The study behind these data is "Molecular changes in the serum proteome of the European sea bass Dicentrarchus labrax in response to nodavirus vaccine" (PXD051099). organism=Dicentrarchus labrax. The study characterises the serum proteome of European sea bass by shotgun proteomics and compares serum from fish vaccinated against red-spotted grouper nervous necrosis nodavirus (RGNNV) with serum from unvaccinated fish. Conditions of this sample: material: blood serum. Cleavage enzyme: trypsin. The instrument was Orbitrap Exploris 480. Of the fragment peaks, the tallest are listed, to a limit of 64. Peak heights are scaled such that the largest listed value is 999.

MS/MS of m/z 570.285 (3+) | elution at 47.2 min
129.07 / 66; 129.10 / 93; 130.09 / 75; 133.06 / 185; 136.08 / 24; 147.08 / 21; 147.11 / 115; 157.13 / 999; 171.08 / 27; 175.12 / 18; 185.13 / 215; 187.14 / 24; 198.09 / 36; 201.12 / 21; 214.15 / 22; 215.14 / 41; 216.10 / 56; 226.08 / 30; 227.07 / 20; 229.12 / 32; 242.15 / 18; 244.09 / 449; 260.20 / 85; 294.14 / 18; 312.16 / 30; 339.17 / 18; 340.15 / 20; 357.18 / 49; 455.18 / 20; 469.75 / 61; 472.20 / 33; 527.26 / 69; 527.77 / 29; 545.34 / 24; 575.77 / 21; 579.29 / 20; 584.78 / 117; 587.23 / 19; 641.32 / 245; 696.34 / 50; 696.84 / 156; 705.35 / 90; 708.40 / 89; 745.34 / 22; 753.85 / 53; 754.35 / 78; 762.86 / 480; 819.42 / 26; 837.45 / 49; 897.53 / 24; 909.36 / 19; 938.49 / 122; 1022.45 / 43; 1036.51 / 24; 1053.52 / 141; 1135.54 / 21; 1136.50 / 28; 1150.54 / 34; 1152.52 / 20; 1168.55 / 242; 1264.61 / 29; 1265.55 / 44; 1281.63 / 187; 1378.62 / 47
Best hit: ALDQLDDTEYRELK
Confidence in the match: very strong
Mods: none
Elemental formula: C73H117N19O28
Monoisotopic mass: 1707.8315 Da
Source protein: Apolipoprotein A-I (LOC127362115, A0A8P4GDQ8)
Organism: Dicentrarchus labrax
Measured neutral mass: 1707.833 Da
Matched peaks:
- 129.10: y1-H2O
- 130.09: y1-NH3
- 136.08: immonium Y
- 147.11: y1
- 157.13: a2
- 185.13: b2
- 201.12: internal-LD-CO
- 214.15: internal-QL-CO
- 216.10: internal-DQ-CO
- 229.12: internal-LD
- 242.15: internal-QL
- 244.09: internal-DQ
- 260.20: y2
- 357.18: internal-LDQ
- 469.75: y7(2+)
- 472.20: internal-DQLD
- 527.26: y8(2+)
- 545.34: y4
- 575.77: y9-H2O(2+)
- 584.78: y9(2+)
- 641.32: y10(2+)
- 696.84: y11-NH3(2+)
- 705.35: y11(2+)
- 708.40: y5
- 753.85: y12-H2O(2+)
- 754.35: y12-NH3(2+)
- 762.86: y12(2+)
- 837.45: y6
- 938.49: y7
- 1053.52: y8
- 1150.54: y9-H2O
- 1168.55: y9
- 1264.61: y10-NH3
- 1281.63: y10